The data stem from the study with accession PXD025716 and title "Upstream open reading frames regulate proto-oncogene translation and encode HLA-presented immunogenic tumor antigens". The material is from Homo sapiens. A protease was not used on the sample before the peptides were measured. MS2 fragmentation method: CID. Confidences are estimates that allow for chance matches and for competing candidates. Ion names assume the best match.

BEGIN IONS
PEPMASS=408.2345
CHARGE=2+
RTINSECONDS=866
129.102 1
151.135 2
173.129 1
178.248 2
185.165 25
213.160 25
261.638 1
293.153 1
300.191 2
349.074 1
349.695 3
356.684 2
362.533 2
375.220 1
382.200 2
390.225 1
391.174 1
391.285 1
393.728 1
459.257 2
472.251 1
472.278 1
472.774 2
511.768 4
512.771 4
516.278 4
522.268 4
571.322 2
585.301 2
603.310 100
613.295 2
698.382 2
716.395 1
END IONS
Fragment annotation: 459.257 y5; 516.278 y6; 603.310 y7; 716.395 y8; 213.160 b2; 300.191 b3; 129.102 y1-18; 585.301 y7-18; 293.153 y7-18(2+); 698.382 y8-18; 349.695 y8-18(2+); 185.165 a2
Putative IDs:
#1 VISGPGTGK | very strong
Formula: C35H62N10O12
Monoisotopic mass: 814.4549 Da
Precursor error: -0.5 ppm
Share of listed intensity explained: 81%
Backbone bonds with an ion: 4 of 8
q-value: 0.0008
Organism: Homo sapiens
Measured neutral mass: 814.454 Da